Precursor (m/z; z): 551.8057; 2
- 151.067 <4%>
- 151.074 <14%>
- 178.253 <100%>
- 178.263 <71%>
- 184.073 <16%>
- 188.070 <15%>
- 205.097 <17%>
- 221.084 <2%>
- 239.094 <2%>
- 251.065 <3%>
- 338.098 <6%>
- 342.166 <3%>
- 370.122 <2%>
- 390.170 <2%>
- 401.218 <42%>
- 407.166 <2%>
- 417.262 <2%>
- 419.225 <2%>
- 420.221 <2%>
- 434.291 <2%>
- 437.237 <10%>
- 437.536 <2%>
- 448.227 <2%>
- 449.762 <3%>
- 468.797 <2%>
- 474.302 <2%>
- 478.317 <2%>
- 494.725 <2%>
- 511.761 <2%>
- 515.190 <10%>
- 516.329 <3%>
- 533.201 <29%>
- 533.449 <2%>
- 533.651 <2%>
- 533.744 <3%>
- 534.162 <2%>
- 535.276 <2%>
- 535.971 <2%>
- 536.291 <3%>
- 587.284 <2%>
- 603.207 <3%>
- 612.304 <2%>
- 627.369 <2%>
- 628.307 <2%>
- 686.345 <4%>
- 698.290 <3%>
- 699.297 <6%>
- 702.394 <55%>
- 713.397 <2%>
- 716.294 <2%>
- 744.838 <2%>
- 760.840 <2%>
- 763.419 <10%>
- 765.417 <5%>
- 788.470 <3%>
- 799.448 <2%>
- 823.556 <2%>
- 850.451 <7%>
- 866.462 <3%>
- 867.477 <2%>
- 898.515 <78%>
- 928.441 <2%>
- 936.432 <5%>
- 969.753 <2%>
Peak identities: 205.097 [y(1) +W]; 401.218 [y(3) +PV]; 587.284 [y(5) +GE]; 686.345 [y(6) +V]; 417.262 [b(3) +RLF]; 516.329 [b(4) +V]; 702.394 [b(6) +GE]; 799.448 [b(7) +P]; 898.515 [b(8) +V]; 449.762 [b(8)^2]
Plausible peptides:
1) RLFVGEPVW (high)
Modified residues: none
Calculated mass: 1101.5971 Da
Mass error: -0.2 ppm
Matched intensity: 35%
Cleavages seen: 5 of 8
Precursor neutral mass: 1101.597 Da
Residues whose order the peaks leave open: R1-F3, G5-E6

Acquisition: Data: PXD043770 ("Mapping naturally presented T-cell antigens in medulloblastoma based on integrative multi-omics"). The biological material was derived from Homo sapiens. Sample conditions: material: brain tumor tissue; clinical group: medulloblastoma; extract: HLA class I immunoprecipitation (W6/32). No protease was used to prepare these peptides. For these measurements the instrument was Orbitrap Fusion Lumos and fragmentation was done by CID.